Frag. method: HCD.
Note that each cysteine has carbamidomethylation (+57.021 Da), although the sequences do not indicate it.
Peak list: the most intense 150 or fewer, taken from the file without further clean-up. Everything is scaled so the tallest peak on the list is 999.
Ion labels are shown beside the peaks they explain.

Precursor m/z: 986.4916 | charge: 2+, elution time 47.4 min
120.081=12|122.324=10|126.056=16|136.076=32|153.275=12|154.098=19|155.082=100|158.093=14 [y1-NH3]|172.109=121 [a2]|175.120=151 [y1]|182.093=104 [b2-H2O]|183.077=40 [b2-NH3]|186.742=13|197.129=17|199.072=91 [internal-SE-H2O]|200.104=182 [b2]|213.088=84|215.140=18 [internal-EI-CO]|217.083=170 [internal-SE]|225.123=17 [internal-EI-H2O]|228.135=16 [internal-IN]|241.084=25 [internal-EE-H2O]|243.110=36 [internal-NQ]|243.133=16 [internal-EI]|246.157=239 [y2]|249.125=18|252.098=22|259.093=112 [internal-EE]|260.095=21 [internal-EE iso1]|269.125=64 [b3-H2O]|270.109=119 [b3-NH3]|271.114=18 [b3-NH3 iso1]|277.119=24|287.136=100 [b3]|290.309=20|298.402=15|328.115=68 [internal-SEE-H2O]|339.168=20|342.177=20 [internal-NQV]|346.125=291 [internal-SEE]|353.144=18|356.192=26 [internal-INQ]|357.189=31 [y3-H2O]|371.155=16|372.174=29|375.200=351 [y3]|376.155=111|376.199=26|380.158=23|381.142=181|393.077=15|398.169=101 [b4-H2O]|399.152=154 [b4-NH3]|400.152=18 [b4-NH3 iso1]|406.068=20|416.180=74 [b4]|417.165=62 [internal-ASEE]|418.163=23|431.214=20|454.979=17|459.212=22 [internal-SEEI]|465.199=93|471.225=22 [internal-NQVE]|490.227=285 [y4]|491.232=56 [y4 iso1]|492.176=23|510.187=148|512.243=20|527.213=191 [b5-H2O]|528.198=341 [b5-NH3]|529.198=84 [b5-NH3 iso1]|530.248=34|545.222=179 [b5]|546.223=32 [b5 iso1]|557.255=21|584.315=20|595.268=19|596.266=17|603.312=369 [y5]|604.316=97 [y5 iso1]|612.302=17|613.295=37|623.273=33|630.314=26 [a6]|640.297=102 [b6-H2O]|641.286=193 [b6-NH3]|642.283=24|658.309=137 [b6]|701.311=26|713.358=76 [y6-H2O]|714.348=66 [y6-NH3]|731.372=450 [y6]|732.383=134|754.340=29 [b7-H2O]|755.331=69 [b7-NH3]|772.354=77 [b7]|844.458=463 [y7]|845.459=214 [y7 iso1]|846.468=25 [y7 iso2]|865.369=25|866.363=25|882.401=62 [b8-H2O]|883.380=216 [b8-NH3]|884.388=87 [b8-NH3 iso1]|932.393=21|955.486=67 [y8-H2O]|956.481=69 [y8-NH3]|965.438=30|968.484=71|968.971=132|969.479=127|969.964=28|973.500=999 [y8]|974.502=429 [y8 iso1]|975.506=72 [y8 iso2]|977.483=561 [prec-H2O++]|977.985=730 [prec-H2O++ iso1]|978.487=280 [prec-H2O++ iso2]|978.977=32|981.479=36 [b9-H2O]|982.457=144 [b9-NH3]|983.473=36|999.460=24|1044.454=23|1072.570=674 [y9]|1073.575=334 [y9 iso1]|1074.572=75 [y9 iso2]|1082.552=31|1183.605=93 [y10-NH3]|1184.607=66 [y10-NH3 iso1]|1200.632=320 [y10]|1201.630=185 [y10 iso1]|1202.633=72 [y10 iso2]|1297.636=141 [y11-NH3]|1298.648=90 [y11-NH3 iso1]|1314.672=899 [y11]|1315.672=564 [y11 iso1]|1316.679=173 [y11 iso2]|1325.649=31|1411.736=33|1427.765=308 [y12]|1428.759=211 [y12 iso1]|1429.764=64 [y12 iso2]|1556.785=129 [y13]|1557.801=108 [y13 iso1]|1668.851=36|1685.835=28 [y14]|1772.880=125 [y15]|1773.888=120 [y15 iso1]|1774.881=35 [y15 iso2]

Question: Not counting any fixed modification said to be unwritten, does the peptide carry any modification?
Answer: None to report.

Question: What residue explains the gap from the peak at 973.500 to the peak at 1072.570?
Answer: Difference 99.070, in line with valine (V) (residue mass 99.068).

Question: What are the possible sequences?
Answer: QASEEINQVELQLDEAR (confidence 0.99)

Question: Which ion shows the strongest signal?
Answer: The annotation at m/z 973.500 is y8, which stands for the last 8 residues (ELQLDEAR), charge 1+.